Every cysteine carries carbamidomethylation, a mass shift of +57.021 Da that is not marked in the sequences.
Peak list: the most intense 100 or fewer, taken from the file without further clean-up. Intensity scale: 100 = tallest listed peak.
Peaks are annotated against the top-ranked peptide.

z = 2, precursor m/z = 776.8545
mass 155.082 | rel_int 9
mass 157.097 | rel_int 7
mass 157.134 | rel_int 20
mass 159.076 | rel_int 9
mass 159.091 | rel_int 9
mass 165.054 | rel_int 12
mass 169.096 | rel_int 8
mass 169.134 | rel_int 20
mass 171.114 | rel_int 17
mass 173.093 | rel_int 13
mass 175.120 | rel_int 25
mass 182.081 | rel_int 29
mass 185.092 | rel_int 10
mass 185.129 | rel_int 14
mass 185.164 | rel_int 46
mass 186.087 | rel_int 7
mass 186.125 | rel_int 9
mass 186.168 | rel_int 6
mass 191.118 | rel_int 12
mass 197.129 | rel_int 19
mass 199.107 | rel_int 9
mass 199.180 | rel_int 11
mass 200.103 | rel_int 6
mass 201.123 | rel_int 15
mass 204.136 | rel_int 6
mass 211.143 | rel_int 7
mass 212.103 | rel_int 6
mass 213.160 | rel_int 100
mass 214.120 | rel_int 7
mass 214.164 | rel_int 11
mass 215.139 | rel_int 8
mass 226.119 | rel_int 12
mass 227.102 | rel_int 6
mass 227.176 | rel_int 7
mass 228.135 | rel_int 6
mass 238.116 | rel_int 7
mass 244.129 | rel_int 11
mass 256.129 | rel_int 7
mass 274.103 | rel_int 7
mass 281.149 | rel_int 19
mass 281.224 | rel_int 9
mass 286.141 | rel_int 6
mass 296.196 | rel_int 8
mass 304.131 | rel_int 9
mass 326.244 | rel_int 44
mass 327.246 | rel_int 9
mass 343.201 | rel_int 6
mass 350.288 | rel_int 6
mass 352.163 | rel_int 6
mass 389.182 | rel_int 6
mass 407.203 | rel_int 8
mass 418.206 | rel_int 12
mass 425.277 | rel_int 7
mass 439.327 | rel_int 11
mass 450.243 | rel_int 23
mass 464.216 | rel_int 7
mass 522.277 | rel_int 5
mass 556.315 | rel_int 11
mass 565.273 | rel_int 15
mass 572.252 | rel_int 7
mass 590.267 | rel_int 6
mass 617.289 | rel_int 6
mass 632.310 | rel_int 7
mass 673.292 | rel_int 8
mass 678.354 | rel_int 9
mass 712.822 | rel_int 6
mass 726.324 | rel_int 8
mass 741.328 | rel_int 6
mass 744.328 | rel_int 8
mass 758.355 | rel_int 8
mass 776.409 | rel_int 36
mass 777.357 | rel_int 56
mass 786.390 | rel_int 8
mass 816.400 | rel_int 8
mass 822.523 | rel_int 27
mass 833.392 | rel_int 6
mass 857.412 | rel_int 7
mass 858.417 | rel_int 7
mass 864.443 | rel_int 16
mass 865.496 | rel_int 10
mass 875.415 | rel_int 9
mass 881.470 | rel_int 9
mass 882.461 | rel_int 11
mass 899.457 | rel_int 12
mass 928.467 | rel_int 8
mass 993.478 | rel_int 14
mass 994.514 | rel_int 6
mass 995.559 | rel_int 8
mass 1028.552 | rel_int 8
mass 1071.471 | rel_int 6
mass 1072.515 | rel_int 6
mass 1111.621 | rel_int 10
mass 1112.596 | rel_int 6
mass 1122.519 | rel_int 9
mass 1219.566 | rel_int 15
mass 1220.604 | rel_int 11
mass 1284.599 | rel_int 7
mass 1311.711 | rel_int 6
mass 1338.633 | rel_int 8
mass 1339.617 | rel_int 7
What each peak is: 175.12 = y1 +R, 450.24 = y4 +AGF, 565.27 = y5 +D, 678.35 = y6 +I, 864.44 = y7 +W, 993.48 = y8 +E, 1122.52 = y9 +E, 1219.57 = y10 +P, 191.12 = a2, 159.09 = immonium W
ID: FADPEEWIDAGFR
Match confidence: strong, 90%
PTMs: none; Elemental formula: C72H97N17O22; Theoretical neutral mass: 1551.6994 Da; Matched intensity: 12%; Bonds covered: 8 of 12; Source protein: tRNA threonylcarbamoyladenosine biosynthesis protein TsaE (Rmet_0525, Q1LR15); Location: 96-108; Organism: Cupriavidus metallidurans; Neutral mass: 1551.694 Da; Residues the ladder does not order: F1-D3, A10-F12

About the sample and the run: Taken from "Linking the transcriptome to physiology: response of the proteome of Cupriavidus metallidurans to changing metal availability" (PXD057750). The sample was sourced from Cupriavidus metallidurans CH34. Experimental condition: medium: Tris-buffered mineral salt medium with sodium gluconate. Proteolytic enzyme: trypsin. Which instrument and fragmentation? Orbitrap Exploris 480 and HCD.